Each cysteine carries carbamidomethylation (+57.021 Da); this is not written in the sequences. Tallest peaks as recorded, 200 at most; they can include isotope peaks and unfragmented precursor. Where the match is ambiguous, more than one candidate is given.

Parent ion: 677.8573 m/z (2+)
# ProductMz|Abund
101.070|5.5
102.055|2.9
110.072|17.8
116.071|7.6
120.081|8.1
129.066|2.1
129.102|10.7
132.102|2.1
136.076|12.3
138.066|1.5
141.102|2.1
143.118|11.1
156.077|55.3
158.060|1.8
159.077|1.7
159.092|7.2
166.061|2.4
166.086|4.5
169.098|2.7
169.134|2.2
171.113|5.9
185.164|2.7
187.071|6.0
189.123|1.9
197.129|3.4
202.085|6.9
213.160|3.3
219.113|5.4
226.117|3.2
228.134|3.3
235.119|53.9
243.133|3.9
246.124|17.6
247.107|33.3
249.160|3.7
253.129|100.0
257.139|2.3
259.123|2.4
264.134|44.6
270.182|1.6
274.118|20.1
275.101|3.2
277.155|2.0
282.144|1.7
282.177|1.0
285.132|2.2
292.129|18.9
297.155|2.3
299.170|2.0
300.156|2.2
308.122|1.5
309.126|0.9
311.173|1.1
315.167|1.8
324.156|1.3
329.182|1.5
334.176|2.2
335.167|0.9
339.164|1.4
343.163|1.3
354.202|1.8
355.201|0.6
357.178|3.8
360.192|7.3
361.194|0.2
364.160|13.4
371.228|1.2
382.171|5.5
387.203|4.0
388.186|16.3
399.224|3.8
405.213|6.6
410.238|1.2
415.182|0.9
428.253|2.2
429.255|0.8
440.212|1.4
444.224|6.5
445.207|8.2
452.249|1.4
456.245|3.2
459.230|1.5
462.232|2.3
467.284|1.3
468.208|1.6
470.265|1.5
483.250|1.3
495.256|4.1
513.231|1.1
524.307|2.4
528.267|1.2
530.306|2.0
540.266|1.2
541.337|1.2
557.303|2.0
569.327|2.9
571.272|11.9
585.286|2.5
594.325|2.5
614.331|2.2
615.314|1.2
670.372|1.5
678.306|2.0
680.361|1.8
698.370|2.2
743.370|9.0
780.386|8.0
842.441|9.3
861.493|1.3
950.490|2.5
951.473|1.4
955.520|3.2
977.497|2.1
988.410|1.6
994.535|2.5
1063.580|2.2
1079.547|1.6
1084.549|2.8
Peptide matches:
#1 QYIGIGEVLEPH [highly likely]
Mods: none
Chemical formula: C62H95N15O19
Calculated mass: 1353.6929 Da
Precursor error: +5.3 ppm
Explained intensity: 69%
Backbone bonds with an ion: 9 of 11
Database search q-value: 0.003
From protein: Putative 2C-like protein phosphatase (PA4673.14, C6JW52)
Location: 189-200
Protein's organism: Pseudomonas aeruginosa
Marked peaks: 253.129: y(2), 156.077: y(1), 235.119: y(2)-H2O, 264.134: a(2), 274.118: b(2)-H2O, 292.129: b(2), 110.072: immonium H, 388.186: b(3)-NH3, 364.160: y(3)-H2O, 136.076: immonium Y, 143.118: internal IG-CO, 842.441: b(8)-H2O, 743.370: b(7)-H2O, 445.207: b(4)-NH3, 780.386: y(7), 405.213: b(3), 444.224: b(4)-H2O, 187.071: internal GE, 171.113: internal IG, 382.171: y(3), 101.070: a(1), 495.256: y(4), 387.203: b(3)-H2O, 243.133: internal LE, 399.224: internal IGEV, 357.178: internal GIGE, 249.160: internal YI-CO, 228.134: internal GIG, 213.160: internal VL, 275.101: b(2)-NH3, 955.520: b(9)-H2O, 102.055: immonium E, 185.164: internal VL-CO, 594.325: y(5), 950.490: y(9), 462.232: b(4), 614.331: b(6)-H2O, 334.176: internal YIG, 300.156: internal IGE, 1063.580: y(10), 277.155: internal YI, 557.303: b(5)-H2O, 159.077: internal GE-CO, 282.144: internal IGE-H2O, 138.066: y(1)-H2O, 615.314: b(6)-NH3

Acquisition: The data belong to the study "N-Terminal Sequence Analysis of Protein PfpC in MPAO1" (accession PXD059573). The sample analysed here came from Pseudomonas aeruginosa PAO1. Sample conditions: strain: MPAO1; extract: in-gel protease digest. Protease used: chymotrypsin. Measured on Q Exactive HF.